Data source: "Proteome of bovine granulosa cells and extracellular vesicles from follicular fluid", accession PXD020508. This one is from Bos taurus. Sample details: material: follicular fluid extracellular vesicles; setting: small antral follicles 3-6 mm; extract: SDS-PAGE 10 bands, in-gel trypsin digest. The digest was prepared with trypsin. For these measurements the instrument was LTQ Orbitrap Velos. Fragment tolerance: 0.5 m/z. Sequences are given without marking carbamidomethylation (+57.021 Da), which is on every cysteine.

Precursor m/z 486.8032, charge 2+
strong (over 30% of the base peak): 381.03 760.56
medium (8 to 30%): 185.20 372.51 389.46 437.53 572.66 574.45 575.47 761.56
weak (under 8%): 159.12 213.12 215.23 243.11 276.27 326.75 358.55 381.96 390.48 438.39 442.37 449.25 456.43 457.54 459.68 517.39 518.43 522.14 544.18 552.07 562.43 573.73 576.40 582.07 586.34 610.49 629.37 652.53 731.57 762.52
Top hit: VIWGKITR
Match confidence: almost certain
Formula: C46H77N13O10; Calculated mass: 971.5916 Da; Mass error: +0.2 ppm; Share of listed intensity explained: 73%; Bond coverage: 6 of 7; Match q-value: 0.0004; Order taken from the database: T7-R8
Peaks accounted for: {"y2": 276.27, "y3": 389.46, "y4": 517.39, "y5": 574.45, "y6": 760.56, "y6^2+": 381.03, "y7^2+": 437.53, "b2": 213.12, "b4": 456.43, "a2": 185.20, "imm(W)": 159.12, "y3 isotope": 390.48, "y4 isotope": 518.43, "y5 isotope": 575.47, "y6 isotope": 761.56}